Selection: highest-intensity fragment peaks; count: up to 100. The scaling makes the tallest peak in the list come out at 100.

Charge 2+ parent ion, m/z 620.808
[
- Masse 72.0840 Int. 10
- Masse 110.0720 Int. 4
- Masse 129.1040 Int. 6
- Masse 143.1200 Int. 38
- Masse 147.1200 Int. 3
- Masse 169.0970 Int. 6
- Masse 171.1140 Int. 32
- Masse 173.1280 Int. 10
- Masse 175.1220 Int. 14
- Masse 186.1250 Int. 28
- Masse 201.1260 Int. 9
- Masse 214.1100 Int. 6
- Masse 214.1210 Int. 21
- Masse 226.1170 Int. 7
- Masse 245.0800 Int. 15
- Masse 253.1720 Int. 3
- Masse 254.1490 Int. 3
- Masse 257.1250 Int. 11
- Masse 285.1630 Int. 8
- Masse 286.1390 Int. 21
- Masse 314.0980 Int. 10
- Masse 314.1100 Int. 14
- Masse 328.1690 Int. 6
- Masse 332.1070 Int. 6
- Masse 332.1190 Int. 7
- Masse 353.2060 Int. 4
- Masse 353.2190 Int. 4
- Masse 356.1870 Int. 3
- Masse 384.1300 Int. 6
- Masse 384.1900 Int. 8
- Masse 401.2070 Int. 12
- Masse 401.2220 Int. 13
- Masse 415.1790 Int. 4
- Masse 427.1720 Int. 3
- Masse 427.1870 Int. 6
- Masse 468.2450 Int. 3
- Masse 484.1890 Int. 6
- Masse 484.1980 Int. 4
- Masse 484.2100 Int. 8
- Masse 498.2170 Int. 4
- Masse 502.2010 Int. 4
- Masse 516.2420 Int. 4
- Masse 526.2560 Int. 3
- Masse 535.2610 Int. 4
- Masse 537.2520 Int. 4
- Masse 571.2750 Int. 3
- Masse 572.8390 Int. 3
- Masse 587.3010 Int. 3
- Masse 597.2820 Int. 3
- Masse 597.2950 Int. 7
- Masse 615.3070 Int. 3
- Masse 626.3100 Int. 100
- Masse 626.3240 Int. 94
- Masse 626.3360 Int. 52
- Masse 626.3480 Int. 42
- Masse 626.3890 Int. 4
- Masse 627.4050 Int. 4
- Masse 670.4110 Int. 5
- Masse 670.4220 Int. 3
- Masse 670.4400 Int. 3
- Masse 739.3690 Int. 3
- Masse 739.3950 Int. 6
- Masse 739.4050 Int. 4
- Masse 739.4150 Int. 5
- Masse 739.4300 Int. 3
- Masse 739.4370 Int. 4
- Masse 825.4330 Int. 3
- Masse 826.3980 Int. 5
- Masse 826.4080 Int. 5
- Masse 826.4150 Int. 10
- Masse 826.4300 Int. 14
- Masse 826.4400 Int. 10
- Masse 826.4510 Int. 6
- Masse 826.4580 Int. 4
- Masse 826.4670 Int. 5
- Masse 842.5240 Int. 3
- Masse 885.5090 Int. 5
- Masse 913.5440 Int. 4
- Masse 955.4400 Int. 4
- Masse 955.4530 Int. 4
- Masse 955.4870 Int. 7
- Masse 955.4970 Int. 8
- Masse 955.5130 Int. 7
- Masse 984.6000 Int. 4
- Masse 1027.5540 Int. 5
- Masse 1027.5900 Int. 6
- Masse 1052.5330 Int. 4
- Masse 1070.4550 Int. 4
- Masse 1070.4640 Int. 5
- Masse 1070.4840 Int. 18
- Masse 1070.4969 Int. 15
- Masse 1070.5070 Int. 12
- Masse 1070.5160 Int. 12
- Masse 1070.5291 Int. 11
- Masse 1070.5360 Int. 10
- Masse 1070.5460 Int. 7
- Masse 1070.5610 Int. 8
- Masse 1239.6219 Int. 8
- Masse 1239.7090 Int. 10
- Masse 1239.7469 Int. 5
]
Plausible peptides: {"AVDESIPQPER": "99%"}
Elemental formula: C52H85N15O20
Calculated mass: 1239.6095 Da
Explained intensity: 28%
Backbone bonds with an ion: 7 of 10
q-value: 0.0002
Protein match: Elongation factor Tu (tuf, A0ABN8UYK9)
Location: 197-207
Measured neutral mass: 1239.601 Da
Ion assignments: 143.1200 [a2], 171.1140 [b2], 175.1220 [y1], 286.1390 [b3], 314.0980 [DES-H2O internal], 332.1070 [DES internal], 384.1900 [y3-NH3], 401.2070 [y3], 415.1790 [b4], 484.1980 [b5-H2O], 587.3010 [a6], 597.2820 [b6-H2O], 615.3070 [b6], 626.3240 [y5], 739.4050 [y6], 826.4400 [y7], 955.4870 [y8], 1070.5070 [y9]

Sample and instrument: The sample was obtained from Streptomyces globisporus. The sample: material: mycelium; setting: rhizosphere isolate of wild medicinal plants; medium: ISP-4 broth; time: 3 days growth; extract: intracellular proteins, tryptic digest. The digesting enzyme was trypsin. The data come from TripleTOF 5600.